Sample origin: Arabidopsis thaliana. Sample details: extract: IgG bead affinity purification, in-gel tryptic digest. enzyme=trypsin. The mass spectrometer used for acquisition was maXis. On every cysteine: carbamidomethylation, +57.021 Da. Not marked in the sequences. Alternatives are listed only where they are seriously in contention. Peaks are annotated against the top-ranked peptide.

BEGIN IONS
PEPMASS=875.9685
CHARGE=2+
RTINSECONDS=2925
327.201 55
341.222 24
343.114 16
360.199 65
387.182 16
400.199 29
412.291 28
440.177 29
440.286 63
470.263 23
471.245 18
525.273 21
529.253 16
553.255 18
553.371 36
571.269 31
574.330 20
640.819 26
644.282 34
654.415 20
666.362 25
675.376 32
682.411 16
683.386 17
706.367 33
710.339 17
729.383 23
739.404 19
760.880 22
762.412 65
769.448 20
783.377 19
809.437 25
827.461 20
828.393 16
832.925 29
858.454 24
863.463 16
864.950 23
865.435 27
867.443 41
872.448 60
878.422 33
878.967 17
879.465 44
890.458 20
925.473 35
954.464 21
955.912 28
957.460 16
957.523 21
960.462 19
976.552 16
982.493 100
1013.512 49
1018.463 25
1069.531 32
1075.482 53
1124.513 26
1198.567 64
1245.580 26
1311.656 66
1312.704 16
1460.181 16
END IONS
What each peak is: y3 +GQR at 360.199, y5 +TI at 574.330, y6 +T at 675.376, y7 +S at 762.412, y8 +Y at 925.473, y9 +G at 982.493, y10 +S at 1069.531, y11 +E at 1198.567, y12 +L at 1311.656, b3 +LVN at 327.201, b4 +I at 440.286, b5 +L at 553.371, b6 +E at 682.411, b7 +S at 769.448, y14-H2O++ at 760.880, b8-NH3 at 809.437, a4 at 412.291, a6 at 654.415, int. NILE at 470.263
Match: LVNILESGYSTTIGQR 0.99
Modifications: none | Mass error: -2.1 ppm | Neutral mass: 1749.922 Da | Residues the ladder does not order: L1-N3, T12-I13, G14-R16